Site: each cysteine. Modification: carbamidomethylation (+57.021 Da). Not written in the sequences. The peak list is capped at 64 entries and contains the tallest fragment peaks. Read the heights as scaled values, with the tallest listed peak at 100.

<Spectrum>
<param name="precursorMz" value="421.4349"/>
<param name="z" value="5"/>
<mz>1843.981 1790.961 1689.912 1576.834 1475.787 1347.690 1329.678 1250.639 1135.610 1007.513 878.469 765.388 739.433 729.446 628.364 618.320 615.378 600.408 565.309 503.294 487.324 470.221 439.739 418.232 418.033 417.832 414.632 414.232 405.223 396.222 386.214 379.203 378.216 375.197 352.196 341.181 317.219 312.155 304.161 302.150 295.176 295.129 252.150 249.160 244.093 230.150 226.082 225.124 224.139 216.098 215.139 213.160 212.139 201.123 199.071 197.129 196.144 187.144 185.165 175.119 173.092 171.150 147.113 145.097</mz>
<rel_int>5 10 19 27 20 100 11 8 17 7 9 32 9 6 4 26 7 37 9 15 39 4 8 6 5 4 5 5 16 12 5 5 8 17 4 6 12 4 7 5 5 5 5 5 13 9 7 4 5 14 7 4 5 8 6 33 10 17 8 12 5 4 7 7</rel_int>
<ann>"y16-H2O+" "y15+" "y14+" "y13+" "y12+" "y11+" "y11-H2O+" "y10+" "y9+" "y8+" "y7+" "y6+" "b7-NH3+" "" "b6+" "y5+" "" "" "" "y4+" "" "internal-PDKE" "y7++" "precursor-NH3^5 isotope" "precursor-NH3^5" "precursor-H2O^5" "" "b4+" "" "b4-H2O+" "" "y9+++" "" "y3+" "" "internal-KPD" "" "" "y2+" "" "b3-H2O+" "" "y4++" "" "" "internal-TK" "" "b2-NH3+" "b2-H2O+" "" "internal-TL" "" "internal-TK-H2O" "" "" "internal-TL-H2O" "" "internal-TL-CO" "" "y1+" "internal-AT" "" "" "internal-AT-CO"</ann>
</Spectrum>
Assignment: QLATLTKPDKELFDKAER
Confidence: 0.99
Elemental formula: C93H155N25O30
Monoisotopic mass: 2102.1372 Da
Precursor mass error: +0.5 ppm
Bonds covered: 15 of 17
From protein: MACPF domain-containing protein (NEMVEDRAFT_v1g196263, A7RF41)
Protein positions: 666-683
Organism: Nematostella vectensis
Neutral mass: 2102.138 Da
Order taken from the database: Q1-A3

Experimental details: Taxon: Nematostella vectensis. The sample was digested using trypsin. Instrument = Q Exactive. Fragment peaks have been charge-reduced to 1+ wherever their charge could be determined.